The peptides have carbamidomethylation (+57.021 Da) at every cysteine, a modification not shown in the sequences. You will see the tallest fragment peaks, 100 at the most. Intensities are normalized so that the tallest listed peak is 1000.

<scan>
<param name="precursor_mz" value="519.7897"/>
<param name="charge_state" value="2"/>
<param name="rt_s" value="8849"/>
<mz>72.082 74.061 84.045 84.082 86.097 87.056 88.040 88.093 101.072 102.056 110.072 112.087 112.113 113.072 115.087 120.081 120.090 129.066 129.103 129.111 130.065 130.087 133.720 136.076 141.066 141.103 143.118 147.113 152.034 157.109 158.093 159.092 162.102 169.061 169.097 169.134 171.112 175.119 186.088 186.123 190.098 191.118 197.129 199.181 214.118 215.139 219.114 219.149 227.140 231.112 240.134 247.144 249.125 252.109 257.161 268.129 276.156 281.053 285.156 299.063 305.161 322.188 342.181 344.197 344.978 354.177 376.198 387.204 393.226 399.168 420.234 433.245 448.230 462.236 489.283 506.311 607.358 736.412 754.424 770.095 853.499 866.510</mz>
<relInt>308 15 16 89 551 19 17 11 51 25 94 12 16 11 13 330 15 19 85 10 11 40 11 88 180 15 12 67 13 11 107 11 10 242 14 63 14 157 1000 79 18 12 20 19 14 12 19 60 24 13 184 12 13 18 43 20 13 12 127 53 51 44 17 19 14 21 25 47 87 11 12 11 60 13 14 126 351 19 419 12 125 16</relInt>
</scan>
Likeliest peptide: ANVFTLAFR, 99%
Modifications: none
Chemical formula: C49H75N13O12
Precursor mass error: -0.9 ppm
Backbone bonds with an ion: 7 of 8
Source protein: Eosinophil peroxidase (EPX, P11678)
Location: 463-471
Species: Homo sapiens
Neutral mass: 1037.565 Da
Fragment assignments:
  72.082 imm V
  74.061 imm T
  86.097 imm L/I
  87.056 imm N
  112.087 imm R-NH3
  120.081 imm F
  157.109 y1-H2O
  158.093 a2
  169.061 b2-NH3
  175.119 y1
  186.088 b2
  186.123 int(NV-CO)
  191.118 int(AF-CO)
  197.129 int(TL-H2O)
  214.118 int(NV)
  215.139 int(TL)
  219.114 int(AF)
  219.149 int(VF-CO)
  231.112 int(FT-H2O)
  247.144 int(VF)
  249.125 int(FT)
  257.161 a3
  268.129 b3-NH3
  285.156 b3
  305.161 y2-NH3
  322.188 y2
  376.198 y3-NH3
  393.226 y3
  433.245 int(FTLA)
  462.236 int(NVFT)
  489.283 y4-NH3
  506.311 y4
  607.358 y5
  736.412 y6-H2O
  754.424 y6
  853.499 y7

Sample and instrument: The material is from Homo sapiens. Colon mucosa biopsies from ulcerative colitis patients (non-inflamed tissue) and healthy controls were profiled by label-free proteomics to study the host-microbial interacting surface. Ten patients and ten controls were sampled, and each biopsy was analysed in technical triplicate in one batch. Experimental condition: material: colon mucosa biopsy (sigmoid); clinical group: ulcerative colitis (non-inflamed tissue); method: nanoLC C18, Q Exactive Plus, positive DDA, label-free. The technique used to fragment the peptides was HCD.